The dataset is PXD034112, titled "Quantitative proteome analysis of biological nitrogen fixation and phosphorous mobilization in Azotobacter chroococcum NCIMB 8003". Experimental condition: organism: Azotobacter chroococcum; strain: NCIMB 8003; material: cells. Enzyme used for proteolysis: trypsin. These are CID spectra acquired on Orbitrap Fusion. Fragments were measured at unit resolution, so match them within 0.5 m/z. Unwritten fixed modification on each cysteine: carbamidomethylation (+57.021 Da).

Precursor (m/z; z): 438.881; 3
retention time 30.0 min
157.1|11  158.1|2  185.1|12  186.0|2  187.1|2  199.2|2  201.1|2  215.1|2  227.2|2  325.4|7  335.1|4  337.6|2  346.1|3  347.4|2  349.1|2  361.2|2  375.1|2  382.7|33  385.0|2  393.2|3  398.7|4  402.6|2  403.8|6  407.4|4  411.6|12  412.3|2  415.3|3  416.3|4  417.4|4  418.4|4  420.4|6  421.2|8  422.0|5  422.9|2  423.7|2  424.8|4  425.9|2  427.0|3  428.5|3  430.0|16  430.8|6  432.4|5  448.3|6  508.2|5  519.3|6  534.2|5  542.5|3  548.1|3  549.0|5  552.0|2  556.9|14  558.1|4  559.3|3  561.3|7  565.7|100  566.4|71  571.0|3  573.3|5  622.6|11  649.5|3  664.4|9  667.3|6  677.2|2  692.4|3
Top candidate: ALDEHETALCR - 0.99
Modified residues: only the fixed ones | Chemical formula: C53H87N17O20S | Calculated mass: 1313.6034 Da | Explained intensity: 33% | Backbone bonds with an ion: 4 of 10 | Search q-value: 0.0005 | Neutral mass: 1313.621 Da
Identified fragments:
157.1|11 [a2 or y1-H2O]  158.1|2 [?]  185.1|12 [b2]  186.0|2 [?]  187.1|2 [?]  199.2|2 [?]  201.1|2 [?]  215.1|2 [?]  227.2|2 [?]  325.4|7 [?]  335.1|4 [?]  337.6|2 [?]  346.1|3 [?]  347.4|2 [?]  349.1|2 [?]  361.2|2 [?]  375.1|2 [?]  382.7|33 [?]  385.0|2 [?]  393.2|3 [?]  398.7|4 [?]  402.6|2 [?]  403.8|6 [?]  407.4|4 [?]  411.6|12 [?]  412.3|2 [?]  415.3|3 [?]  416.3|4 [?]  417.4|4 [?]  418.4|4 [?]  420.4|6 [?]  421.2|8 [?]  422.0|5 [?]  422.9|2 [?]  423.7|2 [?]  424.8|4 [?]  425.9|2 [?]  427.0|3 [?]  428.5|3 [?]  430.0|16 [?]  430.8|6 [?]  432.4|5 [?]  448.3|6 [y3]  508.2|5 [?]  519.3|6 [y4]  534.2|5 [?]  542.5|3 [?]  548.1|3 [?]  549.0|5 [?]  552.0|2 [?]  556.9|14 [y9-H2O 2+]  558.1|4 [?]  559.3|3 [?]  561.3|7 [?]  565.7|100 [y9 2+]  566.4|71 [?]  571.0|3 [?]  573.3|5 [?]  622.6|11 [y10 2+]  649.5|3 [?]  664.4|9 [?]  667.3|6 [?]  677.2|2 [?]  692.4|3 [?]